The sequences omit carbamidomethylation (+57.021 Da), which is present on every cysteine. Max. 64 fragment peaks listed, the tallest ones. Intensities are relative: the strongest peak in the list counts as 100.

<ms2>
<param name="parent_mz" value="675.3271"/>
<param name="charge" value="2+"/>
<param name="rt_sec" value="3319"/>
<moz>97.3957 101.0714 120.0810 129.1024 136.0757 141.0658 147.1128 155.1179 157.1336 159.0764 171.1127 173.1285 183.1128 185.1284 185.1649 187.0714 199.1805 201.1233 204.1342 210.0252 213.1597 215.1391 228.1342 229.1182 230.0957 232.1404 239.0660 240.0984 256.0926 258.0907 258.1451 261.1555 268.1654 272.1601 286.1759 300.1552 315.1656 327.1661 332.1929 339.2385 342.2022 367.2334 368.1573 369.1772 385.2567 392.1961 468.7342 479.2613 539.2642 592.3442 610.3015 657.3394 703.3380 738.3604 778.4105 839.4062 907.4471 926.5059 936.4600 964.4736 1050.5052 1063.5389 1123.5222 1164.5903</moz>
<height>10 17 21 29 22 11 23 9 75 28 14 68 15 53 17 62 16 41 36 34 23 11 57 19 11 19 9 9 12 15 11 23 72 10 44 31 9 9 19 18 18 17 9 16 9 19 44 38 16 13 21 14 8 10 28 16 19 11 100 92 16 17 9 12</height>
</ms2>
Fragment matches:
147.1128	y1 +K
204.1342	y2 +G
261.1555	y3 +G
392.1961	y4 +M
539.2642	y5 +F
610.3015	y6 +A
738.3604	y7 +Q
839.4062	y8 +T
936.4600	y9 +P
468.7342	y9^2
1050.5052	y10 +N
187.0714	b2 +GE
300.1552	b3 +L
129.1024	y1-H2O
159.0764	a2
272.1601	a3
327.1661	int(PTQ)
101.0714	imm Q
120.0810	imm F
Suggested sequence: GELNPTQAFMGGK - 99%
Modifications: none | Theoretical neutral mass: 1348.6445 Da | Precursor mass error: -3.6 ppm | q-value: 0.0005 | From protein: Hydroxysteroid dehydrogenase-like protein 2 (PLOB_00031077, A0ABN8MXM9) | Residues: 756-768 | Species: Porites lobata | Residues the ladder does not order: G1-E2

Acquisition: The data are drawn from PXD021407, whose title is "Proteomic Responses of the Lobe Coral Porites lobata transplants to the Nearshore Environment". Organism(s): Porites lobata. Sample details: material: coral fragment; extract: host S9 post-mitochondrial protein fraction, tryptic digest. The digesting enzyme was trypsin. Spectra from Q Exactive, fragmentation method HCD.